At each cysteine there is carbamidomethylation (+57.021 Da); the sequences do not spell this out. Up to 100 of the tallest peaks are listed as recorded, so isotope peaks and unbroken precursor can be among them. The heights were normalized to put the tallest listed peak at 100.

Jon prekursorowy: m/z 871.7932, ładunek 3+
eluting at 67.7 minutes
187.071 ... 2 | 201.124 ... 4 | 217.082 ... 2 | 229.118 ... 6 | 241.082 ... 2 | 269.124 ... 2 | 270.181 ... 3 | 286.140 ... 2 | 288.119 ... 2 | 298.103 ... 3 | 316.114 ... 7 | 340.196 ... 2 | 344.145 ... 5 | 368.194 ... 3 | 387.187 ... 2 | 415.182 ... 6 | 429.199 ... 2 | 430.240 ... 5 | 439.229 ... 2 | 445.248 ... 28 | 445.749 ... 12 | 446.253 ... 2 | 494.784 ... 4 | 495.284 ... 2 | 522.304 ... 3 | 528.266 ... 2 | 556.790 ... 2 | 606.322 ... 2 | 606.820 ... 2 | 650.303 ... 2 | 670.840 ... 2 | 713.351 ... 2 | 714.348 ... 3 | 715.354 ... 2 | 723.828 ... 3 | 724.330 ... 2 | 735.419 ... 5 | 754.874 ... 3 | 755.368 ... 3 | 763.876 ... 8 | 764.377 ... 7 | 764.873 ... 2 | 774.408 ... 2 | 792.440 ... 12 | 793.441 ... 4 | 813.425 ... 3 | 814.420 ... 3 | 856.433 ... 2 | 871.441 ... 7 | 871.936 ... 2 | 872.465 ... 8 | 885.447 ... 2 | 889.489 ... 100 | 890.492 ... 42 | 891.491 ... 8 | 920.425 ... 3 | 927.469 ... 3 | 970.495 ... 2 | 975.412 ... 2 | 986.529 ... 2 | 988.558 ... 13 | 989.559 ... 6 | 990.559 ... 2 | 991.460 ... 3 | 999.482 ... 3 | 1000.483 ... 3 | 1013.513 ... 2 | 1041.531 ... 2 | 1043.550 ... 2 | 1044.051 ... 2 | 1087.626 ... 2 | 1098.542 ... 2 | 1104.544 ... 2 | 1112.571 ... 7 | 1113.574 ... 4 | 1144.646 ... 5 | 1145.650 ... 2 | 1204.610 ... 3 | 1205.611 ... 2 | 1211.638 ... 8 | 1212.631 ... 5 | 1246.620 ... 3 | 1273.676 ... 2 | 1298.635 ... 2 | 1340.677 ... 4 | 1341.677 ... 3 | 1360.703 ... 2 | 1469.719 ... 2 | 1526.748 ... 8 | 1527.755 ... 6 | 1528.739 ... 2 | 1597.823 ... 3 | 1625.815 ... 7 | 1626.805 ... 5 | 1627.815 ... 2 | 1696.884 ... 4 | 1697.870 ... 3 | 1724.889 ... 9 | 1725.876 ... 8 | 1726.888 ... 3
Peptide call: VEDALNATRAAVEEGVVPGGGVAYIR (confidence 99%)
Chemical formula: C113H185N33O38; Calculated monoisotopic mass: 2612.3558 Da; Mass error: +0.7 ppm; Explained intensity: 78%; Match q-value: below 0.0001; Protein: Chaperonin GroEL 2 (groEL2, Q1D2S1); Position in protein: 395-420; Species: Myxococcus xanthus
Peak assignments: 522.30 -> y4 | 735.42 -> y7 | 792.44 -> y8 | 889.49 -> y9 | 445.25 -> y9^2 | 988.56 -> y10 | 494.78 -> y10^2 | 1087.63 -> y11 | 1144.65 -> y12 | 986.53 -> y20^2 | 1043.55 -> y21^2 | 229.12 -> b2 | 344.15 -> b3 | 415.18 -> b4 | 528.27 -> b5 | 713.35 -> b7 | 970.50 -> b9 | 1041.53 -> b10 | 1112.57 -> b11 | 556.79 -> b11^2 | 1211.64 -> b12 | 606.32 -> b12^2 | 1340.68 -> b13 | 670.84 -> b13^2 | 1469.72 -> b14 | 1526.75 -> b15 | 763.88 -> b15^2 | 1625.82 -> b16 | 1724.89 -> b17 | 754.87 -> b15-18^2 | 755.37 -> b15-17^2 | 201.12 -> a2 | 387.19 -> a4 | 1597.82 -> a16 | 1696.88 -> a17 | 187.07 -> int(DA) | 269.12 -> int(PGGG) | 286.14 -> int(EGV) | 298.10 -> int(EDA-18) | 316.11 -> int(EDA) | 368.19 -> int(PGGGV) | 429.20 -> int(EDAL) | 439.23 -> int(PGGGVA) | 445.75 -> y9^2 13C | 446.25 -> y9^2 13C2 | 495.28 -> y10^2 13C | 606.82 -> b12^2 13C | 764.38 -> b15^2 13C | 764.87 -> b15^2 13C2 | 793.44 -> y8 13C | 890.49 -> y9 13C | 891.49 -> y9 13C2 | 989.56 -> y10 13C | 990.56 -> y10 13C2 | 1044.05 -> y21^2 13C | 1113.57 -> b11 13C | 1145.65 -> y12 13C | 1341.68 -> b13 13C | 1527.76 -> b15 13C | 1626.81 -> b16 13C | 1627.82 -> b16 13C2

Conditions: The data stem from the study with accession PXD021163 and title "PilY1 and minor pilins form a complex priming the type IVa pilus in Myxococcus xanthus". The analysed material came from Myxococcus xanthus DK 1622. The sample: strain: DK1622 derivative. Proteolysis: trypsin. The spectra were recorded on Q Exactive.